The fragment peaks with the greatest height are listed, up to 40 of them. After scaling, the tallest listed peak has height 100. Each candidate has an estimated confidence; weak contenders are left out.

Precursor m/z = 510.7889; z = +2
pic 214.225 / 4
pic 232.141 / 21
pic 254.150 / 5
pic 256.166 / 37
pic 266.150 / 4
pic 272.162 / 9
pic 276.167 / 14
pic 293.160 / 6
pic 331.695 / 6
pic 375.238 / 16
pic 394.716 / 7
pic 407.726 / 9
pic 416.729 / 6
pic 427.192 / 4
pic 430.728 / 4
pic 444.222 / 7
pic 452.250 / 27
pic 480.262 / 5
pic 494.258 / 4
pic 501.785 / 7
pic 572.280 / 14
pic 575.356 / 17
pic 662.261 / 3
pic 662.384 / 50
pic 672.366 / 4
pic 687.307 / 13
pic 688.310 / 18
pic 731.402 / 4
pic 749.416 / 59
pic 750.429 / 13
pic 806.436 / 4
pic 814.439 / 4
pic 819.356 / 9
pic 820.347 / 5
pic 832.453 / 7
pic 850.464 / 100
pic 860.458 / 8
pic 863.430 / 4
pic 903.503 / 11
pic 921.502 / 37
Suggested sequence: VATSSK(lac)VTR [75%]
Peaks accounted for: 276.167: y2; 375.238: y3; 575.356: y4; 662.384: y5; 331.695: y5++; 749.416: y6; 850.464: y7; 921.502: y8; 272.162: b3; 731.402: y6-H2O; 832.453: y7-H2O; 416.729: y7-H2O++; 452.250: y8-H2O++; 254.150: b3-H2O; 501.785: parent-H2O++

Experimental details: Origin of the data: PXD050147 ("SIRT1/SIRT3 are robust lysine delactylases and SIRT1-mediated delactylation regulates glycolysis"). The sample was taken from Homo sapiens. Sample conditions: strain: HepG2; material: cells; health: hepatoblastoma; genotype: SIRT1 knockout; extract: lysine lactylation peptide enrichment (pan anti-Kla). enzyme=trypsin. Data were collected with HCD fragmentation on Q Exactive HF.